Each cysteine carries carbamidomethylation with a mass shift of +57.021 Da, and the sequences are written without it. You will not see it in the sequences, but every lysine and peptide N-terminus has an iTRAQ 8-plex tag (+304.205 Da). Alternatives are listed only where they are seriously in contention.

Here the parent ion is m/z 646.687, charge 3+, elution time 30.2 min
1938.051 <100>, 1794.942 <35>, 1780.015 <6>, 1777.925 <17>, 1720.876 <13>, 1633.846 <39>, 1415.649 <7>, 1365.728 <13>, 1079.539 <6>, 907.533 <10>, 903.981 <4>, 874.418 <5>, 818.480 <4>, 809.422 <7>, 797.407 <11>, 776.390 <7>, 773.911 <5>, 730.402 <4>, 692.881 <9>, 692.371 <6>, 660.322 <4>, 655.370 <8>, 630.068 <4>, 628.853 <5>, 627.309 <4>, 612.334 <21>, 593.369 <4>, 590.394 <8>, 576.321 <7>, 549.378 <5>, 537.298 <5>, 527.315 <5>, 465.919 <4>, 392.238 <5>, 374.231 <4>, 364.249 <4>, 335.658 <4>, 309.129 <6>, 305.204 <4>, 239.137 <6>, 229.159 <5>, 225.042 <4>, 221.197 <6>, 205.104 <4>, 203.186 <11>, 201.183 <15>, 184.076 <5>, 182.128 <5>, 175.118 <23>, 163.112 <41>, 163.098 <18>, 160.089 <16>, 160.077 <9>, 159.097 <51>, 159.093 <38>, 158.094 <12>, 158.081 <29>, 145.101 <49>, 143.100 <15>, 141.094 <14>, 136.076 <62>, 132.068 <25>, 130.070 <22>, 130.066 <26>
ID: SYGANFSWNKR
Match confidence: very strong
Mods: only the fixed ones; Elemental formula: C74[13C]14H132N24[15N]2O23; Protein match: NADH dehydrogenase [ubiquinone] iron-sulfur protein 4, mitochondrial (Ndufs4, Q9CXZ1); Residues: 159-169; Taxon: Mus musculus; Residues whose order the peaks leave open: A4-N5, F6-S7, W8-K10
Fragment assignments:
1938.051 <100> [?], 1794.942 <35> [?], 1780.015 <6> [?], 1777.925 <17> [?], 1720.876 <13> [?], 1633.846 <39> [?], 1415.649 <7> [?], 1365.728 <13> [y(9)-H2O], 1079.539 <6> [?], 907.533 <10> [y(4)], 903.981 <4> [?], 874.418 <5> [?], 818.480 <4> [?], 809.422 <7> [?], 797.407 <11> [b(5)], 776.390 <7> [?], 773.911 <5> [y(10)++], 730.402 <4> [?], 692.881 <9> [?], 692.371 <6> [y(9)++], 660.322 <4> [?], 655.370 <8> [?], 630.068 <4> [?], 628.853 <5> [?], 627.309 <4> [?], 612.334 <21> [b(3)], 593.369 <4> [?], 590.394 <8> [y(2)-NH3], 576.321 <7> [?], 549.378 <5> [?], 537.298 <5> [b(2)-H2O], 527.315 <5> [a(2)], 465.919 <4> [?], 392.238 <5> [b(1)], 374.231 <4> [?], 364.249 <4> [a(1)], 335.658 <4> [?], 309.129 <6> [?], 305.204 <4> [?], 239.137 <6> [?], 229.159 <5> [?], 225.042 <4> [?], 221.197 <6> [?], 205.104 <4> [?], 203.186 <11> [?], 201.183 <15> [?], 184.076 <5> [?], 182.128 <5> [?], 175.118 <23> [y(1)], 163.112 <41> [?], 163.098 <18> [?], 160.089 <16> [?], 160.077 <9> [?], 159.097 <51> [?], 159.093 <38> [imm. W], 158.094 <12> [y(1)-NH3], 158.081 <29> [?], 145.101 <49> [?], 143.100 <15> [?], 141.094 <14> [?], 136.076 <62> [imm. Y], 132.068 <25> [?], 130.070 <22> [?], 130.066 <26> [?]

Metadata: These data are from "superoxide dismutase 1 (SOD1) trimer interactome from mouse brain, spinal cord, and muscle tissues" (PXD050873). Sample from Mus musculus. The study seeks proteins that bind SOD1 oligomers (trimers) in mouse tissues. Purified SOD1 proteins were coupled to magnetic beads and used as bait in pull-downs from wild-type mouse brain, spinal cord and skeletal muscle lysates, and bound proteins were identified by mass spectrometry; the runs here cover spinal cord and skeletal muscle pull-downs with two SOD1 mutant baits. The sample: genotype: wild type; material: skeletal muscle; extract: bead-bound proteins from SOD1 pull-down. Proteolysis: trypsin. These spectra were measured on 5800 TOF/TOF.